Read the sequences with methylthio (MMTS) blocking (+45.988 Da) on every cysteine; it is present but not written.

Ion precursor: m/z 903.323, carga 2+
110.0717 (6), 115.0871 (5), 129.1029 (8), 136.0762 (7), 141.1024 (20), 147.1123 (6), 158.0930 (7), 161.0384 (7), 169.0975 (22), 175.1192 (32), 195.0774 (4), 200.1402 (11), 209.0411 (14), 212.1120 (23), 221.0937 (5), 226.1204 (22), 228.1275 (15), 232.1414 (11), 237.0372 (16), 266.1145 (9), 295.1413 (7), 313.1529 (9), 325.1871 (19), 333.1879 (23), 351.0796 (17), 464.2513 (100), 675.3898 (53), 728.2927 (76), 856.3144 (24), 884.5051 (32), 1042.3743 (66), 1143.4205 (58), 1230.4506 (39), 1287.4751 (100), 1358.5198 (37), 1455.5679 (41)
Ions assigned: 141.1024 = internal-PA-CO; 158.0930 = y1-NH3; 169.0975 = internal-PA; 175.1192 = y1; 209.0411 = a2; 226.1204 = internal-PAG; 232.1414 = y2; 237.0372 = b2; 313.1529 = internal-PAGS; 333.1879 = y3; 351.0796 = b3; 728.2927 = y14^2+; 856.3144 = y7; 1042.3743 = y9; 1143.4205 = y10; 1230.4506 = y11; 1287.4751 = y12; 1358.5198 = y13; 1455.5679 = y14
Candidates, best first:
1. SCNPAGSTGECNMETGR | 99%
Molecular formula: C65H108N22O28S5
Monoisotopic mass: 1804.6307 Da
Measured neutral mass: 1804.631 Da
Order not fixed by the main ion series: S1-C2, G9-E10, C11-E14

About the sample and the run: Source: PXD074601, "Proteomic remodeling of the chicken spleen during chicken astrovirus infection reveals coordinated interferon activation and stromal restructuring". Species sampled: Gallus gallus. Recorded for this sample: strain: specific-pathogen-free White Leghorn; material: spleen; time: 4 days post-infection. Digestion enzyme: trypsin. Data acquired on Q Exactive.